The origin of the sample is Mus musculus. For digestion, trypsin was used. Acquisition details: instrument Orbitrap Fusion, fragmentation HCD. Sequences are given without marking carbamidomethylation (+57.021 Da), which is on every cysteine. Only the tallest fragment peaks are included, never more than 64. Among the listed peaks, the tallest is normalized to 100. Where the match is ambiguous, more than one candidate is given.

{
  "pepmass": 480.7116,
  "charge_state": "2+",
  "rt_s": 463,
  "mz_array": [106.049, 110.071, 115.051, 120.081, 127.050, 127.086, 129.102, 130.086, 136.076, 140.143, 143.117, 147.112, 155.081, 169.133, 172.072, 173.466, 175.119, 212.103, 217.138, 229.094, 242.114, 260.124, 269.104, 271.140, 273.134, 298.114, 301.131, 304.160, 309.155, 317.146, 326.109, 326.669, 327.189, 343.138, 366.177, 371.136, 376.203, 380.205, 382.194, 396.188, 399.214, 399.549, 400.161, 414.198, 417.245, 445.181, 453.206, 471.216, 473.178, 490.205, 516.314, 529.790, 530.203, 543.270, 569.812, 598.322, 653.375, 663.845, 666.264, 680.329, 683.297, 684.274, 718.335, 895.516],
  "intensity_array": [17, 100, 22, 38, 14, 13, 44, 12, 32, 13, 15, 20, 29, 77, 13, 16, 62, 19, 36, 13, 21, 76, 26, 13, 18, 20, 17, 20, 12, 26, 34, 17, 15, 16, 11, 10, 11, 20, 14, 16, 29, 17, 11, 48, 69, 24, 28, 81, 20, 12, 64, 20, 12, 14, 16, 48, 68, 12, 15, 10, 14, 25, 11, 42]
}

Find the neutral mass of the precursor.
The expression (m/z − 1.00728) × 2 evaluates to 959.409 Da.

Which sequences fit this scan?
1. GGGGNFGPGPGS | 99%

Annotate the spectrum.
106.049 y1, 115.051 b2, 120.081 imm. F, 172.072 b3, 212.103 internal-GPG, 229.094 b4, 242.114 y3-18, 260.124 y3, 309.155 internal-GPGP, 317.146 y4, 326.109 b5-17, 343.138 b5, 396.188 y5-18, 414.198 y5, 453.206 y6-18, 471.216 y6, 473.178 b6-17, 490.205 b6, 530.203 b7-17, 683.297 b9-18, 684.274 b9-17

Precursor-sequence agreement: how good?
With a calculated m/z of 480.7121, the error comes to -1.1 ppm.

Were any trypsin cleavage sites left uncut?
No missed sites.